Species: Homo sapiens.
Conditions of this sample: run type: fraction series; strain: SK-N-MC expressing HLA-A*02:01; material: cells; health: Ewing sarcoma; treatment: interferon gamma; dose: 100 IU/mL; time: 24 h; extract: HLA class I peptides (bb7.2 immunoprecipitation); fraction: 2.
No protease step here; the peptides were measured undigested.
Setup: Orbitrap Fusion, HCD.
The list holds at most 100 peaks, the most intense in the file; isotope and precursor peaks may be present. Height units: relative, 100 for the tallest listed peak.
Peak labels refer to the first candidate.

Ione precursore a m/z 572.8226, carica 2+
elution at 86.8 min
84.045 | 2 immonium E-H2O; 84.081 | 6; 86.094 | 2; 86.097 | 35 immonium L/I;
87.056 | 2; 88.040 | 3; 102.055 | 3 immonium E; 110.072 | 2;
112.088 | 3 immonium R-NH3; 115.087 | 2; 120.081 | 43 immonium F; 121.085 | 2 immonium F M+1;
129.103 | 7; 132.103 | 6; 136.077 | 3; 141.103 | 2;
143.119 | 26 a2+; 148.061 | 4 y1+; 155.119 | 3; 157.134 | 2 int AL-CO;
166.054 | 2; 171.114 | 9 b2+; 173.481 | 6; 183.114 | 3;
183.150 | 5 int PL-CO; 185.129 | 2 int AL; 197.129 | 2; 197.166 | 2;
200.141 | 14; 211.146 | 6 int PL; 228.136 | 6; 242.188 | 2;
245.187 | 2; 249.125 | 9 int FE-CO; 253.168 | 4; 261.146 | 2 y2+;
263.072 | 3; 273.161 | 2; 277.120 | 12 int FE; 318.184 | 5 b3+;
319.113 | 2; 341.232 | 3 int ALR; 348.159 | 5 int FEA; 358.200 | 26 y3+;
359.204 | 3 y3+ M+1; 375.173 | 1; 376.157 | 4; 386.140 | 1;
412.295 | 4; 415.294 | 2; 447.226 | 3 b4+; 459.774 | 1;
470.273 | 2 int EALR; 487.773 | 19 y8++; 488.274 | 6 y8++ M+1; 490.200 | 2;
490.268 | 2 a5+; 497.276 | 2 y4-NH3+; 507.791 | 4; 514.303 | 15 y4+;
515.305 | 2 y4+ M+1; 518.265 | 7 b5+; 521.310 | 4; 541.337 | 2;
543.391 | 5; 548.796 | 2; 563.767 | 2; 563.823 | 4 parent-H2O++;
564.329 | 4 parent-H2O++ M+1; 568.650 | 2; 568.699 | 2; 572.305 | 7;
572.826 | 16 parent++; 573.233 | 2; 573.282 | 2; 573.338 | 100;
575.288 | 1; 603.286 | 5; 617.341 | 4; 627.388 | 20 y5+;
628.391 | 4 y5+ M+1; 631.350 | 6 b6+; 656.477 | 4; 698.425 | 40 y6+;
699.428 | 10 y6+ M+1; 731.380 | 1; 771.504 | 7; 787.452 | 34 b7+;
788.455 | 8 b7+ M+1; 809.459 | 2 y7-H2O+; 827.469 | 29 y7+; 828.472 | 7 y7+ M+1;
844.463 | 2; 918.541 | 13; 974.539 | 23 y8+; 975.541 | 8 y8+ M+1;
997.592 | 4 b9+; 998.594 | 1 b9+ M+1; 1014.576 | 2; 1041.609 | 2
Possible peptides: {"GIFEALRPLE": "99%"}
Molecular formula: C53H85N13O15 | Share of listed intensity explained: 64% | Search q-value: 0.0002 | Protein's organism: Homo sapiens | Residues whose order the peaks leave open: G1-I2
Probably co-isolated: NLM[+15.9949]DIKIGLL/2 at m/z 573.33, with y1+ 132.103, b2+ 228.136, y2+ 245.187, b3+ 375.173, y4+ 415.294, b4+ 490.200, y5+ 543.391, b5+ 603.286, y6+ 656.477, b6+ 731.380, y7+ 771.504, b7+ 844.463, y8+ 918.541, b9+ 1014.576